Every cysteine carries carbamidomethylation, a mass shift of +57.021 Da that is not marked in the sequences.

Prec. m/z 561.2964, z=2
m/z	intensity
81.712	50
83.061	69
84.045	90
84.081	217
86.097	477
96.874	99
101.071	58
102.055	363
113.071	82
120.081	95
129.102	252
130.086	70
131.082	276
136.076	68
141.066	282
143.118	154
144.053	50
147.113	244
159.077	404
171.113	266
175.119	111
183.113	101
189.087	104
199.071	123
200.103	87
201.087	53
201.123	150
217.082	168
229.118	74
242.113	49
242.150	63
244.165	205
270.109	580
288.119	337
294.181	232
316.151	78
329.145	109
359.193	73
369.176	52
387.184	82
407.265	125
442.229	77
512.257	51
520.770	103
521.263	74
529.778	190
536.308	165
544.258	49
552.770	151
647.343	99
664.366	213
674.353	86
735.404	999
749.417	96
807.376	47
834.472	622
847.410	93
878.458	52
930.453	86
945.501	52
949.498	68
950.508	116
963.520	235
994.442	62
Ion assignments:
| m/z | ion |
|---|---|
| 84.045 | immonium E-H2O |
| 84.081 | immonium K-NH3 |
| 86.097 | immonium L/I |
| 101.071 | immonium Q |
| 102.055 | immonium E |
| 120.081 | immonium F |
| 129.102 | y1-H2O |
| 130.086 | y1-NH3 |
| 131.082 | a2 |
| 141.066 | b2-H2O |
| 143.118 | internal VA-CO |
| 147.113 | y1 |
| 159.077 | b2 |
| 171.113 | internal VA |
| 189.087 | internal SE-CO |
| 199.071 | internal SE-H2O |
| 200.103 | internal AQ |
| 201.123 | internal EV-CO |
| 217.082 | internal SE |
| 229.118 | internal EV |
| 270.109 | b3-H2O |
| 288.119 | b3 |
| 294.181 | y2 |
| 316.151 | internal SEV |
| 329.145 | internal AQE |
| 359.193 | a4 |
| 369.176 | b4-H2O |
| 387.184 | b4 |
| 407.265 | y3 |
| 442.229 | internal AQEL |
| 536.308 | y4 |
| 647.343 | y5-NH3 |
| 664.366 | y5 |
| 735.404 | y6 |
| 834.472 | y7 |
| 945.501 | y8-H2O |
| 963.520 | y8 |
Plausible peptides:
* ASEVAQELFK - very high
PTMs: none
Elemental formula: C50H80N12O17
Error: +1.6 ppm
Explained intensity: 78%
Bond coverage: 8 of 9
Order taken from the database: A1-S2

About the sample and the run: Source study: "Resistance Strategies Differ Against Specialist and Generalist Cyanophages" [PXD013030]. Proteolysis: trypsin. Instrument and fragmentation method: Q Exactive, HCD.